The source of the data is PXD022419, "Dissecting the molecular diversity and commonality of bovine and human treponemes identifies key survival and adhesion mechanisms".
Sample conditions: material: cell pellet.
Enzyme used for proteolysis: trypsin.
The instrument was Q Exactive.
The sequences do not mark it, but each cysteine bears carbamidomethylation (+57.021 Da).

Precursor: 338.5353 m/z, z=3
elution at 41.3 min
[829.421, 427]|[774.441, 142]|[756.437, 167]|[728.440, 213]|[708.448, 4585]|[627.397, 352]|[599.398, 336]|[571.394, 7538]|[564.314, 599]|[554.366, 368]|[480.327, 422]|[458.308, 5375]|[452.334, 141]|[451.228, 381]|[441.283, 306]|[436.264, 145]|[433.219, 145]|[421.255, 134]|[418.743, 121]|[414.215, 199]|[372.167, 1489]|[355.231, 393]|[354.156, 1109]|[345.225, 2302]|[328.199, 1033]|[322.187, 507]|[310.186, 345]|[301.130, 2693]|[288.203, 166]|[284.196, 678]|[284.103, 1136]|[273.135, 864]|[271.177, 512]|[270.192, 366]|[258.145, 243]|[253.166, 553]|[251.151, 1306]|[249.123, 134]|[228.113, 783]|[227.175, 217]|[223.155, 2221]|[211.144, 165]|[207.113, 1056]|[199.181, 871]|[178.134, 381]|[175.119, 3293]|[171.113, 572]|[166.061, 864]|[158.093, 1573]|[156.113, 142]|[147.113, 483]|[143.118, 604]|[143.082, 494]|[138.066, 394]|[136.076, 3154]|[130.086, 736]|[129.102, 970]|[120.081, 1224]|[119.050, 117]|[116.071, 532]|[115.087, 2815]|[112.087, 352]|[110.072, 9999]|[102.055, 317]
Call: AAYHLIGLR
Assignment confidence: confident
Mods: none
Calculated mass: 1012.5818 Da
Precursor error: +2.2 ppm
Bond coverage: 7 of 8
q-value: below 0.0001
Measured neutral mass: 1012.584 Da
Fragment matches: 110.072 is imm(H); 112.087 is imm(R-NH3); 115.087 is a2+; 136.076 is imm(Y); 143.082 is b2+; 143.118 is internal IG-CO; 158.093 is y1-NH3+; 171.113 is internal IG; 175.119 is y1+; 199.181 is internal LI-CO; 223.155 is internal HL-CO; 227.175 is internal LI; 251.151 is internal HL; 270.192 is y2-H2O+; 271.177 is y2-NH3+; 273.135 is internal YH-CO; 284.196 is internal LIG; 288.203 is y2+; 301.130 is internal YH; 328.199 is y3-NH3+; 345.225 is y3+; 372.167 is internal AYH; 414.215 is internal YHL; 421.255 is internal HLIG; 436.264 is y7++; 441.283 is y4-NH3+; 458.308 is y4+; 554.366 is y5-NH3+; 571.394 is y5+; 708.448 is y6+